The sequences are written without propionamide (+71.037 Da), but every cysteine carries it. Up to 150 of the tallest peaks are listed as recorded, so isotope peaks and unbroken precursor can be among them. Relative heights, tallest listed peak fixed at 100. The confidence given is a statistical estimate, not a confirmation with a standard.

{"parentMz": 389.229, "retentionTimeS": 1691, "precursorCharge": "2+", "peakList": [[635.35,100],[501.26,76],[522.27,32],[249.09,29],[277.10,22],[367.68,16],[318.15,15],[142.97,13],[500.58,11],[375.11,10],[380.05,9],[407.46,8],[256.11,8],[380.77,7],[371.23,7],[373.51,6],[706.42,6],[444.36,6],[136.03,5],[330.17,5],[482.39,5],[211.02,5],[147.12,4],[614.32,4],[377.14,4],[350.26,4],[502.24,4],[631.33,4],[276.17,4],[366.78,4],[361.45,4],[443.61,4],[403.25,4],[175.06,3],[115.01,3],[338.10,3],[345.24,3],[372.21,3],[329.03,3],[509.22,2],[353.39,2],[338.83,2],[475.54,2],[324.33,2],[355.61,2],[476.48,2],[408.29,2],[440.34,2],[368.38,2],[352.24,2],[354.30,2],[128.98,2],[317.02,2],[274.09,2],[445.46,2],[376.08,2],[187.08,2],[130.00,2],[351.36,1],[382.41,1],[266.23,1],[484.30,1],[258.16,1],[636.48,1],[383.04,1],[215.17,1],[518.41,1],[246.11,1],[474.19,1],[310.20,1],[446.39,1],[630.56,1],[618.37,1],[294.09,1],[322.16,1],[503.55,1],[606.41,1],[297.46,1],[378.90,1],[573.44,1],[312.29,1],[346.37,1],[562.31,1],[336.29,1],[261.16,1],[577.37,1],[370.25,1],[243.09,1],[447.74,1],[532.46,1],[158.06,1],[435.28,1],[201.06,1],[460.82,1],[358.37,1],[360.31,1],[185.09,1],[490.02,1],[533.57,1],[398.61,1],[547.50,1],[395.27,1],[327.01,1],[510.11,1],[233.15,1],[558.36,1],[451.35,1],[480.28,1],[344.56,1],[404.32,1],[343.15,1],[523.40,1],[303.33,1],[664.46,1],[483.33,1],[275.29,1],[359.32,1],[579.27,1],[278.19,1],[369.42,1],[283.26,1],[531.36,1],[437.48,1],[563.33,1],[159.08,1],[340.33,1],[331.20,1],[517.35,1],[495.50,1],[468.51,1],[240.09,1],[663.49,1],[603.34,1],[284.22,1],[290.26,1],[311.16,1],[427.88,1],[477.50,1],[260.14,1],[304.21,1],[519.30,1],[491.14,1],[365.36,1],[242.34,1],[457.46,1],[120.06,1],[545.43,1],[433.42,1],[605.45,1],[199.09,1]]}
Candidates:
#1 AALFVEK, very high
Elemental formula: C37H60N8O10
Explained intensity: 38%
Cleavages seen: 6 of 6
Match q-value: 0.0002
Neutral mass: 776.443 Da
Order taken from the database: none
Labelled peaks: {"635.35": "y5", "522.27": "y4", "318.15": "y5++", "142.97": "b2", "375.11": "y3", "380.05": "precursor-H2O++", "256.11": "b3", "706.42": "y6", "147.12": "y1", "631.33": "b6", "276.17": "y2", "403.25": "b4", "115.01": "a2", "376.08": "y3 13C", "636.48": "y5 13C", "404.32": "b4 13C", "523.40": "y4 13C"}

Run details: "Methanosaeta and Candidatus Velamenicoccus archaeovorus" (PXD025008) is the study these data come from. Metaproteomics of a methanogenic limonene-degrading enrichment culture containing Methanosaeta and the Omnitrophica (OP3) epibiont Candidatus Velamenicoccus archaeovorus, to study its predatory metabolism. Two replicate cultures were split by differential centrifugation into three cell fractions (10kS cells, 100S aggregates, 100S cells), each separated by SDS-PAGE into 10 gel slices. The peptides result from digestion with trypsin. Fragmentation by CID; spectra measured on LTQ Orbitrap Velos. Expect fragment mass errors of up to 0.5 m/z.